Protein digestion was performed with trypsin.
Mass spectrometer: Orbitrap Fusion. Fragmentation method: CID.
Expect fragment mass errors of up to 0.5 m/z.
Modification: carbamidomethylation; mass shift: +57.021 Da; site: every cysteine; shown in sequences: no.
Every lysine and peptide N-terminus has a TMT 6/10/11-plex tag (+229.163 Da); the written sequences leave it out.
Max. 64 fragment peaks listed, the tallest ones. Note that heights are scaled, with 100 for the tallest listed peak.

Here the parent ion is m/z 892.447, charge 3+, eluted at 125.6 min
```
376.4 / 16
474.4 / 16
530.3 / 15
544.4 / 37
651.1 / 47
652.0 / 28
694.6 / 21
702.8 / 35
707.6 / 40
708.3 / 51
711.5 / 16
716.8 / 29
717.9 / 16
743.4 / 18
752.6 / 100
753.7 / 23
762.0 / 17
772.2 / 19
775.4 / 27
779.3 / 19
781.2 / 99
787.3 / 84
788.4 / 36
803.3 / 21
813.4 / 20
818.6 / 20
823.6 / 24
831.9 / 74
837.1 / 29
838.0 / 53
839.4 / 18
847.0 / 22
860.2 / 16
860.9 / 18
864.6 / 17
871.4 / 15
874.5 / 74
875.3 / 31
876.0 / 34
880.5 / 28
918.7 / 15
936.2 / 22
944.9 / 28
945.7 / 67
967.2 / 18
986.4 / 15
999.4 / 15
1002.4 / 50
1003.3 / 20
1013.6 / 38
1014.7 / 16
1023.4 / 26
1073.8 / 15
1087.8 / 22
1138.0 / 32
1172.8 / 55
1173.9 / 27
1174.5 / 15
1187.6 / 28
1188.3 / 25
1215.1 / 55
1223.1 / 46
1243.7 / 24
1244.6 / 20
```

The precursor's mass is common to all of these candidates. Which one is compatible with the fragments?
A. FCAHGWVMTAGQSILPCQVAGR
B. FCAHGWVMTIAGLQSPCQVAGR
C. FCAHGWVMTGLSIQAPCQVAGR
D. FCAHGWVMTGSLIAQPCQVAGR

B
How many b and y ions match? 12 for A, 17 for B, 10 for C and 11 for D.

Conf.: 99%
Assigned peaks: {"y5": 530.3, "b7 2+": 544.4, "b10 2+": 716.8, "b11-H2O 2+": 743.4, "b11 2+": 752.6, "b12 2+": 781.2, "y7": 787.3, "y7 isotope": 788.4, "y8": 874.5, "y8 isotope": 875.3, "b15 2+": 944.9, "y9": 1002.4, "y9 isotope": 1003.3, "b17 2+": 1073.8, "b18 2+": 1138.0, "y11": 1172.8, "y11 isotope": 1173.9, "b19 2+": 1187.6, "b20 2+": 1223.1, "y12": 1243.7, "y12 isotope": 1244.6}